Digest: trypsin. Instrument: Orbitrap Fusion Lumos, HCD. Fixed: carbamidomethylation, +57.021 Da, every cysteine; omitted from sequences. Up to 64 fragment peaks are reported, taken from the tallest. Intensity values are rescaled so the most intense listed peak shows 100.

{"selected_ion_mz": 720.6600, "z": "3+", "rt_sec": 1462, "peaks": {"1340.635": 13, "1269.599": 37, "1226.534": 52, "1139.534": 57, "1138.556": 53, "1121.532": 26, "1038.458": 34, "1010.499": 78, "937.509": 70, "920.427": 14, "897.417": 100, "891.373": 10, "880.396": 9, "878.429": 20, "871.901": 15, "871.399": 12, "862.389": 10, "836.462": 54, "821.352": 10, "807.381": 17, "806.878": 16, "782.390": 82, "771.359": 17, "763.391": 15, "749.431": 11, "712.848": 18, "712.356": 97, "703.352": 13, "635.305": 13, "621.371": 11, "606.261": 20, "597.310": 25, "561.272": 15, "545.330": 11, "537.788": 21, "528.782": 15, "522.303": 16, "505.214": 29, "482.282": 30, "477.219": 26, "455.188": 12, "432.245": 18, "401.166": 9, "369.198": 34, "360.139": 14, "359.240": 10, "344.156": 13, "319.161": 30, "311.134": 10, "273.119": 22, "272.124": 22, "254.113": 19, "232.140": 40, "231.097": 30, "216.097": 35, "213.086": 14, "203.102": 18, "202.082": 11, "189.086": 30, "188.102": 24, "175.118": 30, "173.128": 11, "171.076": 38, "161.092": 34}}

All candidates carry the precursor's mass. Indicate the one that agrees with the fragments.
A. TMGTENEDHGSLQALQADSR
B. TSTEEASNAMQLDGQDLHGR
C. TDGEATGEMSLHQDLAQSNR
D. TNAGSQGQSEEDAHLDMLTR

Option B. Ion matches (b and y): 1 for A, 17 for B, 1 for C and 3 for D.

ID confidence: 99%
Peaks accounted for: 161.092 [a(2)], 171.076 [b(2)-H2O], 175.118 [y(1)], 189.086 [b(2)], 202.082 [int SN], 203.102 [int TE-CO], 213.086 [int TE-H2O], 231.097 [int TE], 232.140 [y(2)], 272.124 [b(3)-H2O], 273.119 [int ASN], 344.156 [int ASNA], 360.139 [int TEE], 369.198 [y(3)], 401.166 [b(4)-H2O], 482.282 [y(4)], 561.272 [y(10)-NH3²⁺], 597.310 [y(5)], 635.305 [y(11)²⁺], 771.359 [y(14)²⁺], 782.390 [y(7)], 806.878 [y(15)²⁺], 807.381 [y(15)²⁺ 13C], 862.389 [y(16)-H2O²⁺], 871.399 [y(16)²⁺], 871.901 [y(16)²⁺ 13C], 880.396 [y(8)-NH3], 891.373 [b(9)], 897.417 [y(8)], 1010.499 [y(9)], 1121.532 [y(10)-NH3], 1138.556 [y(10)], 1269.599 [y(11)], 1340.635 [y(12)]